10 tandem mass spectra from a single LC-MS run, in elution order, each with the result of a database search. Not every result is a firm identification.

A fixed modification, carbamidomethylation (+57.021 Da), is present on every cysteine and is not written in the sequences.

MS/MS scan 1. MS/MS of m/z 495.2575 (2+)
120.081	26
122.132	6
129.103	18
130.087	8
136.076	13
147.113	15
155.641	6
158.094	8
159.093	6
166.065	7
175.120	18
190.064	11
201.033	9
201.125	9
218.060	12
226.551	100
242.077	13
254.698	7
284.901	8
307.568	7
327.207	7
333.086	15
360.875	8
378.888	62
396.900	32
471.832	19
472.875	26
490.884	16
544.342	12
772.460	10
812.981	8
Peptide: GCDIALAAAK [good]
PTMs: only the fixed ones; Molecular formula: C41H72N12O14S; Share of listed intensity explained: 21%; Cleavages seen: 4 of 9; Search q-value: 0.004
Peaks accounted for:
120.081	26	unassigned
122.132	6	unassigned
129.103	18	y1-H2O
130.087	8	y1-NH3
136.076	13	unassigned
147.113	15	y1
155.641	6	unassigned
158.094	8	unassigned
159.093	6	unassigned
166.065	7	unassigned
175.120	18	unassigned
190.064	11	a2
201.033	9	unassigned
201.125	9	y2-NH3
218.060	12	b2
226.551	100	unassigned
242.077	13	unassigned
254.698	7	unassigned
284.901	8	unassigned
307.568	7	unassigned
327.207	7	unassigned
333.086	15	b3
360.875	8	unassigned
378.888	62	unassigned
396.900	32	unassigned
471.832	19	unassigned
472.875	26	unassigned
490.884	16	unassigned
544.342	12	y6
772.460	10	y8
812.981	8	unassigned

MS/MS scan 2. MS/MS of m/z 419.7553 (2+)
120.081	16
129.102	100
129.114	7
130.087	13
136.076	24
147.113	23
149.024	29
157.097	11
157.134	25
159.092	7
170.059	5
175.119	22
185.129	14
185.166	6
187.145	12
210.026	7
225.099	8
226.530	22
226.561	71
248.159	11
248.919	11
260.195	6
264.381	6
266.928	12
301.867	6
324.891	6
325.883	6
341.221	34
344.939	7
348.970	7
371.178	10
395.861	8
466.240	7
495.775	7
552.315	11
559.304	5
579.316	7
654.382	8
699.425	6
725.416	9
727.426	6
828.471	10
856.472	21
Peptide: LALAEPPK [good]
PTMs: none; Molecular formula: C39H67N9O11; Share of listed intensity explained: 35%; Cleavages seen: 4 of 7; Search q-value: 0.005
Peaks accounted for:
120.081	16	unassigned
129.102	100	y1-H2O
129.114	7	unassigned
130.087	13	y1-NH3
136.076	24	unassigned
147.113	23	y1
149.024	29	unassigned
157.097	11	unassigned
157.134	25	a2
159.092	7	unassigned
170.059	5	unassigned
175.119	22	unassigned
185.129	14	b2
185.166	6	unassigned
187.145	12	unassigned
210.026	7	unassigned
225.099	8	unassigned
226.530	22	unassigned
226.561	71	unassigned
248.159	11	unassigned
248.919	11	unassigned
260.195	6	unassigned
264.381	6	unassigned
266.928	12	unassigned
301.867	6	unassigned
324.891	6	unassigned
325.883	6	unassigned
341.221	34	y3
344.939	7	unassigned
348.970	7	unassigned
371.178	10	unassigned
395.861	8	unassigned
466.240	7	unassigned
495.775	7	unassigned
552.315	11	unassigned
559.304	5	unassigned
579.316	7	unassigned
654.382	8	y6
699.425	6	unassigned
725.416	9	y7
727.426	6	unassigned
828.471	10	unassigned
856.472	21	unassigned

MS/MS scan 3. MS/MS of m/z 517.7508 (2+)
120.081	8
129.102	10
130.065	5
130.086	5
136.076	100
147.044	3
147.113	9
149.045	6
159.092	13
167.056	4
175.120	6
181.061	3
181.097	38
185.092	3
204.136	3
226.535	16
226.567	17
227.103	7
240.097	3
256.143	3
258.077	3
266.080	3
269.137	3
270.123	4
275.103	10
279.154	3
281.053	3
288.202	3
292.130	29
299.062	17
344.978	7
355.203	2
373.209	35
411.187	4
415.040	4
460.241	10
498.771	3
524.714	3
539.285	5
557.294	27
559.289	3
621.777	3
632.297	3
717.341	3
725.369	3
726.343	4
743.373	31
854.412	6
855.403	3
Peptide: YQWPSPEK [firm]
PTMs: none; Molecular formula: C49H67N11O14; Share of listed intensity explained: 63%; Cleavages seen: 5 of 7; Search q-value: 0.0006
Peaks accounted for:
120.081	8	unassigned
129.102	10	y1-H2O
130.065	5	unassigned
130.086	5	y1-NH3
136.076	100	imm. Y
147.044	3	unassigned
147.113	9	y1
149.045	6	unassigned
159.092	13	imm. W
167.056	4	unassigned
175.120	6	unassigned
181.061	3	unassigned
181.097	38	unassigned
185.092	3	internal PS
204.136	3	unassigned
226.535	16	unassigned
226.567	17	unassigned
227.103	7	internal PE
240.097	3	unassigned
256.143	3	unassigned
258.077	3	unassigned
266.080	3	unassigned
269.137	3	unassigned
270.123	4	unassigned
275.103	10	b2-NH3
279.154	3	y5 2+
281.053	3	unassigned
288.202	3	unassigned
292.130	29	b2
299.062	17	unassigned
344.978	7	unassigned
355.203	2	unassigned
373.209	35	y3
411.187	4	internal PSPE
415.040	4	unassigned
460.241	10	y4
498.771	3	unassigned
524.714	3	unassigned
539.285	5	y5-H2O
557.294	27	y5
559.289	3	unassigned
621.777	3	unassigned
632.297	3	unassigned
717.341	3	unassigned
725.369	3	y6-H2O
726.343	4	y6-NH3
743.373	31	y6
854.412	6	y7-NH3
855.403	3	unassigned

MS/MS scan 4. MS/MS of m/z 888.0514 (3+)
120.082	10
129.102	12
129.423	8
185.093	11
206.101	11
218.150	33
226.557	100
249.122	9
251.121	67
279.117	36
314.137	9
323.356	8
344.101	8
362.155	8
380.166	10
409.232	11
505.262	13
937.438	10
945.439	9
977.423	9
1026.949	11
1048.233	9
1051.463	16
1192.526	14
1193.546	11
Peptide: MFTTEVQFGHAGSM[Oxidation]ANSDTETADAK [good]
PTMs: oxidation on M14; Molecular formula: C110H168N30O43S2; Share of listed intensity explained: 53%; Cleavages seen: 7 of 24; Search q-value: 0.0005
Peaks accounted for:
120.082	10	imm. F
129.102	12	y1-H2O
129.423	8	unassigned
185.093	11	unassigned
206.101	11	unassigned
218.150	33	y2
226.557	100	unassigned
249.122	9	unassigned
251.121	67	a2
279.117	36	b2
314.137	9	unassigned
323.356	8	unassigned
344.101	8	unassigned
362.155	8	b3-H2O
380.166	10	b3
409.232	11	unassigned
505.262	13	y5
937.438	10	unassigned
945.439	9	unassigned
977.423	9	y19 2+
1026.949	11	y20 2+
1048.233	9	unassigned
1051.463	16	y10
1192.526	14	y23 2+
1193.546	11	unassigned

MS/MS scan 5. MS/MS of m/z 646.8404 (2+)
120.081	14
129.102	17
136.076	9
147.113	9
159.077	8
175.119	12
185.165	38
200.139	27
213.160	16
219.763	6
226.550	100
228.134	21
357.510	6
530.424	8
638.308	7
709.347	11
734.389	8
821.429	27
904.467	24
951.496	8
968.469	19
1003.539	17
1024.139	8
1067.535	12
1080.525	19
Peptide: VIEEIAEGTFGK [good]
PTMs: none; Molecular formula: C58H93N13O20; Share of listed intensity explained: 31%; Cleavages seen: 5 of 11; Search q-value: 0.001
Peaks accounted for:
120.081	14	imm. F
129.102	17	y1-H2O
136.076	9	unassigned
147.113	9	y1
159.077	8	unassigned
175.119	12	unassigned
185.165	38	a2
200.139	27	unassigned
213.160	16	b2
219.763	6	unassigned
226.550	100	unassigned
228.134	21	unassigned
357.510	6	unassigned
530.424	8	unassigned
638.308	7	y6
709.347	11	y7
734.389	8	unassigned
821.429	27	unassigned
904.467	24	unassigned
951.496	8	y9
968.469	19	unassigned
1003.539	17	unassigned
1024.139	8	unassigned
1067.535	12	unassigned
1080.525	19	y10

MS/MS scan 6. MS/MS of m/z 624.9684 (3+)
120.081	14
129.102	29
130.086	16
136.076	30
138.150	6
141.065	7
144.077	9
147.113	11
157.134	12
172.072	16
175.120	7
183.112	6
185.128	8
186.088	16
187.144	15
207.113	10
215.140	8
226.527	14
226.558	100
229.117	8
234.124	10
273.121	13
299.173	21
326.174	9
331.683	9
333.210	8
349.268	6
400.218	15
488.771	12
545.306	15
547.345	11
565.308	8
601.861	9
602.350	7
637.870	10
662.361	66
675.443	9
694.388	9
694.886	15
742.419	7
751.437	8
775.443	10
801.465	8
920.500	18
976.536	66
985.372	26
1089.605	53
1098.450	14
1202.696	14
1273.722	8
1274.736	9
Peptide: AGMSHEEDQLIPNLYR [good]
PTMs: none; Molecular formula: C80H125N23O27S; Share of listed intensity explained: 20%; Cleavages seen: 5 of 15; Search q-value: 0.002
Peaks accounted for:
120.081	14	unassigned
129.102	29	unassigned
130.086	16	unassigned
136.076	30	imm. Y
138.150	6	unassigned
141.065	7	unassigned
144.077	9	unassigned
147.113	11	unassigned
157.134	12	unassigned
172.072	16	unassigned
175.120	7	y1
183.112	6	unassigned
185.128	8	unassigned
186.088	16	unassigned
187.144	15	unassigned
207.113	10	unassigned
215.140	8	unassigned
226.527	14	unassigned
226.558	100	unassigned
229.117	8	unassigned
234.124	10	unassigned
273.121	13	unassigned
299.173	21	unassigned
326.174	9	unassigned
331.683	9	y5 2+
333.210	8	unassigned
349.268	6	unassigned
400.218	15	unassigned
488.771	12	unassigned
545.306	15	unassigned
547.345	11	unassigned
565.308	8	y4
601.861	9	unassigned
602.350	7	unassigned
637.870	10	unassigned
662.361	66	y5
675.443	9	unassigned
694.388	9	unassigned
694.886	15	unassigned
742.419	7	unassigned
751.437	8	unassigned
775.443	10	y6
801.465	8	unassigned
920.500	18	unassigned
976.536	66	unassigned
985.372	26	b9
1089.605	53	unassigned
1098.450	14	b10
1202.696	14	unassigned
1273.722	8	unassigned
1274.736	9	unassigned
Probably co-isolated: NGTTLNAIIGEDKTLSVK (3+), giving 147.113 = y1, 172.072 = b2, 273.121 = b3, 333.210 = y3, 547.345 = y5, 675.443 = y6, 976.536 = y9, 1202.696 = y11

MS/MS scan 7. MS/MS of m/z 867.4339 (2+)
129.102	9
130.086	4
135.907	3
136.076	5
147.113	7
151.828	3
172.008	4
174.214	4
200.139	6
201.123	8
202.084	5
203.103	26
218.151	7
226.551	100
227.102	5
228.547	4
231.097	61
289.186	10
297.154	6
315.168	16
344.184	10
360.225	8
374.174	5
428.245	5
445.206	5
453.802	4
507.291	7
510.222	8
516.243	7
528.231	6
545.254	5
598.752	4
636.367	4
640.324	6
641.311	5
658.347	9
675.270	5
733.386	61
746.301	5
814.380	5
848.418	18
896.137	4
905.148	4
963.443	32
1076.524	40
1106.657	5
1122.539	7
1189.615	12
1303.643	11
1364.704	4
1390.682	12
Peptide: TELSNLLDDPEFAAAK [firm]
PTMs: none; Molecular formula: C76H120N18O28; Share of listed intensity explained: 70%; Cleavages seen: 13 of 15; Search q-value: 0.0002
Peaks accounted for:
129.102	9	y1-H2O
130.086	4	y1-NH3
135.907	3	unassigned
136.076	5	unassigned
147.113	7	y1
151.828	3	unassigned
172.008	4	unassigned
174.214	4	unassigned
200.139	6	y2-H2O
201.123	8	y2-NH3
202.084	5	internal SN
203.103	26	a2
218.151	7	y2
226.551	100	unassigned
227.102	5	internal PE
228.547	4	unassigned
231.097	61	b2
289.186	10	y3
297.154	6	internal LSN-H2O
315.168	16	internal LSN
344.184	10	b3
360.225	8	y4
374.174	5	internal PEF
428.245	5	unassigned
445.206	5	internal PEFA
453.802	4	unassigned
507.291	7	y5
510.222	8	unassigned
516.243	7	internal PEFAA
528.231	6	b5-NH3
545.254	5	b5
598.752	4	unassigned
636.367	4	unassigned
640.324	6	b6-H2O
641.311	5	b6-NH3
658.347	9	b6
675.270	5	unassigned
733.386	61	y7
746.301	5	unassigned
814.380	5	unassigned
848.418	18	y8
896.137	4	unassigned
905.148	4	unassigned
963.443	32	y9
1076.524	40	y10
1106.657	5	unassigned
1122.539	7	unassigned
1189.615	12	y11
1303.643	11	y12
1364.704	4	unassigned
1390.682	12	y13

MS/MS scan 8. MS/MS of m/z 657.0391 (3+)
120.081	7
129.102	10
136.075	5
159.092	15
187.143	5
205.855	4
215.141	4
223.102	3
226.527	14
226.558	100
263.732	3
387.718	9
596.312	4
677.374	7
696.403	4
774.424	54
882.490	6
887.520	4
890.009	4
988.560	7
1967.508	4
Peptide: ASKPALGAWVTLPGIFNAR [good]
PTMs: none; Molecular formula: C92H145N25O23; Share of listed intensity explained: 45%; Cleavages seen: 6 of 18; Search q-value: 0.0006
Peaks accounted for:
120.081	7	imm. F
129.102	10	unassigned
136.075	5	unassigned
159.092	15	imm. W
187.143	5	internal TL-CO
205.855	4	unassigned
215.141	4	internal TL
223.102	3	unassigned
226.527	14	unassigned
226.558	100	unassigned
263.732	3	unassigned
387.718	9	y7 2+
596.312	4	unassigned
677.374	7	y6
696.403	4	b8
774.424	54	y7
882.490	6	b9
887.520	4	y8
890.009	4	unassigned
988.560	7	y9
1967.508	4	unassigned

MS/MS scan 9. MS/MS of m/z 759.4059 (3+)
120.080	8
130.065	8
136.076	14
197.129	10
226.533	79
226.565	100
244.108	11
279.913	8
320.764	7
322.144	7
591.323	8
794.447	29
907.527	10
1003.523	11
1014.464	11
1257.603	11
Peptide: TGDDSKIPAELEIITYGINVK [tentative]
Peaks accounted for:
120.080	8	unassigned
130.065	8	unassigned
136.076	14	imm. Y
197.129	10	unassigned
226.533	79	unassigned
226.565	100	unassigned
244.108	11	unassigned
279.913	8	unassigned
320.764	7	unassigned
322.144	7	unassigned
591.323	8	unassigned
794.447	29	y7
907.527	10	y8
1003.523	11	unassigned
1014.464	11	b10
1257.603	11	unassigned

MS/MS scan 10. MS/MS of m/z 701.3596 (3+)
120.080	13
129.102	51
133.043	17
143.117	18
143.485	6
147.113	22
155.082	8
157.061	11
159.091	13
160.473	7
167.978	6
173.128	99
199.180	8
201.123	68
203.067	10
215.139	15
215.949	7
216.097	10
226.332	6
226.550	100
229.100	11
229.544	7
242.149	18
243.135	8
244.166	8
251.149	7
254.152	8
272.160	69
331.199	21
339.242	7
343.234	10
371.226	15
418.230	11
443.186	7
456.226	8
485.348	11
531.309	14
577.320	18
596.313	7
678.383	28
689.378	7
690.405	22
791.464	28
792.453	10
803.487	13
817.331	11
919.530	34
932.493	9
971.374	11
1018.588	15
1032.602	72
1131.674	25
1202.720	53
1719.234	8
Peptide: WLDQCNPGLSQLISETLK [good]
PTMs: only the fixed ones; Molecular formula: C92H148N24O30S; Share of listed intensity explained: 19%; Cleavages seen: 7 of 17; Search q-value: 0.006
Peaks accounted for:
120.080	13	unassigned
129.102	51	y1-H2O
133.043	17	imm. C(cam)
143.117	18	unassigned
143.485	6	unassigned
147.113	22	y1
155.082	8	unassigned
157.061	11	unassigned
159.091	13	imm. W
160.473	7	unassigned
167.978	6	unassigned
173.128	99	unassigned
199.180	8	unassigned
201.123	68	unassigned
203.067	10	unassigned
215.139	15	unassigned
215.949	7	unassigned
216.097	10	unassigned
226.332	6	unassigned
226.550	100	unassigned
229.100	11	unassigned
229.544	7	unassigned
242.149	18	unassigned
243.135	8	unassigned
244.166	8	unassigned
251.149	7	unassigned
254.152	8	unassigned
272.160	69	unassigned
331.199	21	unassigned
339.242	7	unassigned
343.234	10	y3-H2O
371.226	15	unassigned
418.230	11	unassigned
443.186	7	unassigned
456.226	8	unassigned
485.348	11	unassigned
531.309	14	unassigned
577.320	18	y5
596.313	7	unassigned
678.383	28	unassigned
689.378	7	unassigned
690.405	22	y6
791.464	28	unassigned
792.453	10	unassigned
803.487	13	y7
817.331	11	b6
919.530	34	unassigned
932.493	9	unassigned
971.374	11	unassigned
1018.588	15	y9
1032.602	72	unassigned
1131.674	25	y10
1202.720	53	unassigned
1719.234	8	unassigned
Probably co-isolated: SIAVLQLFLSSPK (2+), giving 201.123 = b2, 244.166 = y2, 272.160 = b3, 331.199 = y3, 418.230 = y4, 678.383 = y6, 791.464 = y7, 919.530 = y8, 1202.720 = y11

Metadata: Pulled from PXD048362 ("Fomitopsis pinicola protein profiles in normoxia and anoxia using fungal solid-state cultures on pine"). Organism(s): Fomitopsis pinicola. The protein sample was treated with trypsin for digestion. Measured on Orbitrap Exploris 480.